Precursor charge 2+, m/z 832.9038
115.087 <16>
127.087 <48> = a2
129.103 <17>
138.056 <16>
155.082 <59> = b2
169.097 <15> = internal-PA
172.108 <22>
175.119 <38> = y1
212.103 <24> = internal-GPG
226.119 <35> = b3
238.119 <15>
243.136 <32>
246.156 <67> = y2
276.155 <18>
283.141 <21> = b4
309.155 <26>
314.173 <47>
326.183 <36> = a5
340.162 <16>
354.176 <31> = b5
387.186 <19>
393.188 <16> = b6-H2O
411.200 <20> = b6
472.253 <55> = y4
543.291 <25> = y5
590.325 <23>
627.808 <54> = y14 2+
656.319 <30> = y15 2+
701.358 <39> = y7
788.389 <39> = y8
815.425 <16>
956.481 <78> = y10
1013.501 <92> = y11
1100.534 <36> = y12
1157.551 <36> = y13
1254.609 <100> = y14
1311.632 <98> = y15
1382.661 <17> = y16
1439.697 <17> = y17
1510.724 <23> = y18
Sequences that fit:
  GPAGAGPGSGPASGTAPEAR (99%)
Mods: none; Formula: C68H109N23O26; Monoisotopic mass: 1663.7914 Da; Backbone bonds with an ion: 15 of 19; Protein match: DLG associated protein 3 (DLGAP3, A0ABI8A650); Observed mass: 1663.793 Da

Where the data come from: The sample under study is from Felis catus. The sample: material: brain tissue; health: healthy. Digest: trypsin. Instrument: Q Exactive HF; fragmentation: HCD.